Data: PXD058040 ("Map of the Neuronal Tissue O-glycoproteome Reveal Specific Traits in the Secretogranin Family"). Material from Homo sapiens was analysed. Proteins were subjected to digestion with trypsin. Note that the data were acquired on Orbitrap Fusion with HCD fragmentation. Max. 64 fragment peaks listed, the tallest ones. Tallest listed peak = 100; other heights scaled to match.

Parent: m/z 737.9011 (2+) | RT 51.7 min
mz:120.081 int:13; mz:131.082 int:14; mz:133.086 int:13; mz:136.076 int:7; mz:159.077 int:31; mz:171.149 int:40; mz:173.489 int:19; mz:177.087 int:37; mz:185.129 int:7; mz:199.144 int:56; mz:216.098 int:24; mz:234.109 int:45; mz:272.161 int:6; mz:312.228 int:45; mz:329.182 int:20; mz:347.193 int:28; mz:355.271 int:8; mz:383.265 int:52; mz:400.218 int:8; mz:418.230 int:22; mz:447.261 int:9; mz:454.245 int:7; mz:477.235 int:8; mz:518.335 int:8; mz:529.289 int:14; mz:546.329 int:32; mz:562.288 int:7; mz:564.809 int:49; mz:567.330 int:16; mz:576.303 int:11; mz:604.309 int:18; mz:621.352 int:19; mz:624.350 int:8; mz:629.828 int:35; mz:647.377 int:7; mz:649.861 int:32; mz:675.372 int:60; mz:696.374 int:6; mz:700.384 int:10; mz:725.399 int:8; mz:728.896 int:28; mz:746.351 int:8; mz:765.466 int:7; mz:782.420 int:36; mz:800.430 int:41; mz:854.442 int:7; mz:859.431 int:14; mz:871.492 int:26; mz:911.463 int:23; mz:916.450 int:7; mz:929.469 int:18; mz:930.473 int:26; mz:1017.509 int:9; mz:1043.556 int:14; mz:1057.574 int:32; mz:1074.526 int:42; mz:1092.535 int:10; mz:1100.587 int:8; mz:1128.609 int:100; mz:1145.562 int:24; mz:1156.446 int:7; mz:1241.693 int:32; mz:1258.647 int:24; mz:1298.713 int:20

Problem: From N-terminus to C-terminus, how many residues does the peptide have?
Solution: 14 residues in total.

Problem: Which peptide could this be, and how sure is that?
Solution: VVLAYEPVWAIGTG
Match confidence: 0.99

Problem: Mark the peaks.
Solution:
Imm-Y	136.076
y2-H2O	159.077
a2	171.149
y2	177.087
int. LA	185.129
b2	199.144
y3-H2O	216.098
y3	234.109
int. IGT	272.161
b3	312.228
y4-H2O	329.182
y4	347.193
a4	355.271
b4	383.265
y5-H2O	400.218
y5	418.230
int. VLAY	447.261
int. PVWA	454.245
int. LAYE	477.235
a5	518.335
b5	546.329
int. PVWAI	567.330
y6	604.309
int. PVWAIG	624.350
a6	647.377
b6	675.372
parent-H2O++	728.896
y8-H2O	782.420
y8	800.430
b8	871.492
y9-H2O	911.463
y9	929.469
b9	1057.574
y10-H2O	1074.526
y10	1092.535
b10	1128.609
y11-H2O	1145.562
b11	1241.693
y12-H2O	1258.647
b12	1298.713

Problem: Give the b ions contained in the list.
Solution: b2, b3, b4, b5, b6, b8, b9, b10, b11 and b12.

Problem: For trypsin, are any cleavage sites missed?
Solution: None were missed.

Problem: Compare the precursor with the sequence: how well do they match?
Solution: The m/z calculates to 737.9007, so the error is +0.6 ppm.